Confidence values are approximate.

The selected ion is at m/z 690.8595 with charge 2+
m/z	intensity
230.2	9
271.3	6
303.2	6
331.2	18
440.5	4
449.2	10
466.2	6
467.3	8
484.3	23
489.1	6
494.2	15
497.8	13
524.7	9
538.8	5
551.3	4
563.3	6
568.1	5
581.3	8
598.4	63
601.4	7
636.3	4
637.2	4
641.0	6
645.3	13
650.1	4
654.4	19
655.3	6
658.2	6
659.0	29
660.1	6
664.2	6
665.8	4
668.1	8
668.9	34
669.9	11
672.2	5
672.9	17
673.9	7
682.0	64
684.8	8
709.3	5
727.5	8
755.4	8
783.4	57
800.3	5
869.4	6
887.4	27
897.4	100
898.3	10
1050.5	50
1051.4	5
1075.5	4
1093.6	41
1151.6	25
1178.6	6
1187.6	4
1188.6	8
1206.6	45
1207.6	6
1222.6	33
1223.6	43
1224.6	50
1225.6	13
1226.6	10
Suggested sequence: (+229.16)-TYC(+57.02)ENPVLR [99%]
Modifications: a TMT 6/10/11-plex tag on the N-terminus and carbamidomethylation on C3 | Elemental formula: C57[13C]4H98N15[15N]O18S | Mass error: -1.9 ppm | Intensity explained: 59% | Cleavages seen: 7 of 8 | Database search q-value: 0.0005 | Source protein: Plexin-B2 (Plxnb2, A6K7K6) | Residues: 981-989 | Organism: Rattus norvegicus | Specificity: one end was not made by the enzyme
What each peak is: 271.3 [y2-NH3] | 303.2 [a1] | 331.2 [b1] | 466.2 [a2] | 467.3 [y4-NH3] | 484.3 [y4] | 494.2 [b2] | 581.3 [y5-NH3] | 598.4 [y5] | 636.3 [b3-H2O] | 654.4 [b3] | 655.3 [b3 13C] | 682.0 [precursor-H2O++] | 709.3 [y6-H2O] | 727.5 [y6] | 755.4 [a4] | 783.4 [b4] | 887.4 [y7] | 897.4 [b5] | 898.3 [b5 13C] | 1050.5 [y8] | 1051.4 [y8 13C] | 1075.5 [b7-H2O] | 1093.6 [b7] | 1178.6 [a8] | 1188.6 [b8-H2O] | 1206.6 [b8] | 1207.6 [b8 13C]

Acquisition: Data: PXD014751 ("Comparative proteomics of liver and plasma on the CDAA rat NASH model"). The sample is from Rattus norvegicus. Experimental condition: strain: Han Wistar (RjHan:WI); time: 12 weeks on diet; diet: CDAA and CSAA animals mixed in one TMT plex. The digesting enzyme was trypsin. Instrument used: Orbitrap Fusion Lumos. Fragmentation used: CID. MS2 resolution: low (0.5 m/z tolerance).